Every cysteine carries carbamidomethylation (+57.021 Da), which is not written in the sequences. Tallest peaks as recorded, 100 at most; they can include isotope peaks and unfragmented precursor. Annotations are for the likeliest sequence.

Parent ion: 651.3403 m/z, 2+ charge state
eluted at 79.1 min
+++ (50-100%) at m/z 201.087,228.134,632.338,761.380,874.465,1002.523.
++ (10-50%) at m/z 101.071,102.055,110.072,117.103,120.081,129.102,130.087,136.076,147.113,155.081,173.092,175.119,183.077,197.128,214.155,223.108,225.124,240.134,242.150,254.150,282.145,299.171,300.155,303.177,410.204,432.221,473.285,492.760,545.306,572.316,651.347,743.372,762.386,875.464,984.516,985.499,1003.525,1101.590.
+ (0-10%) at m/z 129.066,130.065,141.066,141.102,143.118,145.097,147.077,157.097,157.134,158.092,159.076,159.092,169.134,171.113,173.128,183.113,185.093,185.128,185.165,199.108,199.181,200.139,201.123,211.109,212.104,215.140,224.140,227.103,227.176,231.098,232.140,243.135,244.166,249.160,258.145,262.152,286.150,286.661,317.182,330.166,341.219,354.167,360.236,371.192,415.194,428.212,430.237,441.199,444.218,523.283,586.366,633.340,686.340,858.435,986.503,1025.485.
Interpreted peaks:
y1	175.12
y2	303.18
y3	432.22
y4	545.31
y5	632.34
y6	761.38
y7	874.47
y8	1002.52
y9	1101.59
b2	201.09
b3	300.16
b4	428.21
y1-17	158.09
y2-17	286.15
y3-17	415.19
y6-18	743.37
y8-18	984.52
y8-17	985.50
y8-18(2+)	492.76
b2-18	183.08
b3-18	282.15
b4-18	410.20
b5-18	523.28
a1	102.06
a2	173.09
internal AV-28	143.12
internal AV	171.11
internal SL-28	173.13
internal SL-18	183.11
internal VQ-28	200.14
internal SL	201.12
internal QL-28	214.16
internal LE-28	215.14
internal LE-18	225.12
internal VQ	228.13
internal QL	242.15
internal LE	243.14
internal AVQ	299.17
internal LES	330.17
internal VQL	341.22
internal QLE	371.19
immonium Q	101.07
y5 isotope	633.34
y6 isotope	762.39
y7 isotope	875.46
y8-17 isotope	986.50
y8 isotope	1003.53
Proposed sequence: EAVQLESLEQR
Estimated confidence: secure, 99%
Chemical formula: C54H92N16O21; Theoretical neutral mass: 1300.6623 Da; Bonds covered: 9 of 10; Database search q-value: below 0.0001; Protein's organism: Caenorhabditis elegans; Precursor neutral mass: 1300.666 Da; Order not fixed by the main ion series: E1-A2

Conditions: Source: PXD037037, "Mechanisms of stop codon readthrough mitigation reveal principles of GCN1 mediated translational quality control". The study covers Caenorhabditis elegans and Homo sapiens. Protease used: trypsin. MS/MS on Q Exactive HF, fragmentation by HCD.